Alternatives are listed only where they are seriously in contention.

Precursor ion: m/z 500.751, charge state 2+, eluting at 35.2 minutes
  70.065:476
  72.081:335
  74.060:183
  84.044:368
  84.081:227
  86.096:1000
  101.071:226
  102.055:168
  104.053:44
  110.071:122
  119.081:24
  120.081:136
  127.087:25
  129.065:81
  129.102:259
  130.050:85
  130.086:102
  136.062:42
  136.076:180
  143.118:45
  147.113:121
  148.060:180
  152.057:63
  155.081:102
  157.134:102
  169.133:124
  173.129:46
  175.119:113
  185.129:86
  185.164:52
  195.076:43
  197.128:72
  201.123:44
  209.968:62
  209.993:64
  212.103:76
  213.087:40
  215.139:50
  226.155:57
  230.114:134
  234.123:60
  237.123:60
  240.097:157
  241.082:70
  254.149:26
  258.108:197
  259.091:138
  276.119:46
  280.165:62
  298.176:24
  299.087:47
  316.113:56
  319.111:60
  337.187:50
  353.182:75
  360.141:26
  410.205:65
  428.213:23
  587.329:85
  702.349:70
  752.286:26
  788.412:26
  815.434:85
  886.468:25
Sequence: EQLGPVTQE
Conf.: almost certain
Calculated mass: 999.4873 Da | Share of listed intensity explained: 61% | Bond coverage: 4 of 8 | Neutral mass: 999.487 Da | Order not shown by the fragments: E1-Q2, L3-G4, P5-T7
Annotated peaks:
70.065  immonium P
72.081  immonium V
74.060  immonium T
84.044  immonium E-H2O
86.096  immonium L/I
101.071  immonium Q
102.055  a1
127.087  int. GP-CO
130.050  y1-H2O
148.060  y1
155.081  int. GP
169.133  int. PV-CO
173.129  int. VT-CO
197.128  int. PV
201.123  int. VT
230.114  a2
240.097  b2-H2O
241.082  b2-NH3
254.149  int. GPV
258.108  b2
259.091  y2-NH3
276.119  y2
280.165  int. PVT-H2O
298.176  int. PVT
353.182  b3-H2O
360.141  y3-NH3
410.205  b4-H2O
428.213  b4

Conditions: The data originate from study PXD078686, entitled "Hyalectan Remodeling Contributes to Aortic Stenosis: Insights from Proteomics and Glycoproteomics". The sample was sourced from Homo sapiens. Sample details: material: aortic valve leaflet; extract: 4 M guanidine hydrochloride extract (core matrisome), deglycosylated. The peptides result from digestion with trypsin. Fragmentation: HCD; instrument: Q Exactive HF.